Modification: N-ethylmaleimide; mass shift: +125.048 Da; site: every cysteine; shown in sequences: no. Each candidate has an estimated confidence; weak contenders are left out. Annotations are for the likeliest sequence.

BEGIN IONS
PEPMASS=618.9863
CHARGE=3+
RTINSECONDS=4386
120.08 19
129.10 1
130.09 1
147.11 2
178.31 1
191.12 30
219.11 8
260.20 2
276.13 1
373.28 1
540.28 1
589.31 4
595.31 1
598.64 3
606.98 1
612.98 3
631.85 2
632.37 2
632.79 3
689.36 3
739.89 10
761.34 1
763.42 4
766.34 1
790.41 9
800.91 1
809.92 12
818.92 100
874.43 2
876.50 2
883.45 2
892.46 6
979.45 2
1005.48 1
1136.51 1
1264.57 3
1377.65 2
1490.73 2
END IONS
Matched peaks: 147.11 y1 +K, 260.20 y2 +L, 373.28 y3 +I, 632.37 y5 +MQ, 763.42 y6 +M, 876.50 y7 +I, 631.85 y10(2+) +RTE, 739.89 y12(2+) +TD, 790.41 y13(2+) +T, 818.92 y14(2+) +G, 892.46 y15(2+) +F, 595.31 y15(3+), 219.11 b2 +AF, 276.13 b3 +G, 979.45 b9, 129.10 y1-H2O, 130.09 y1-NH3, 809.92 y14-H2O(2+), 883.45 y15-H2O(2+), 191.12 a2, 612.98 precursor-H2O(3+), 120.08 imm F
Suggested sequence: AFGTTDRTEIMMQILK, firm, 99%
Mass error: -0.5 ppm | Explained intensity: 88% | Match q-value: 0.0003 | Measured neutral mass: 1853.937 Da | Residues the ladder does not order: T5-D6, R7-E9, M12-Q13

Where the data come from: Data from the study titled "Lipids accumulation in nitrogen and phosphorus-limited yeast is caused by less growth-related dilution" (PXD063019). The study's record names Yarrowia lipolytica and Rhodotorula toruloides. Proteins were subjected to digestion with trypsin. Fragmentation was done with HCD.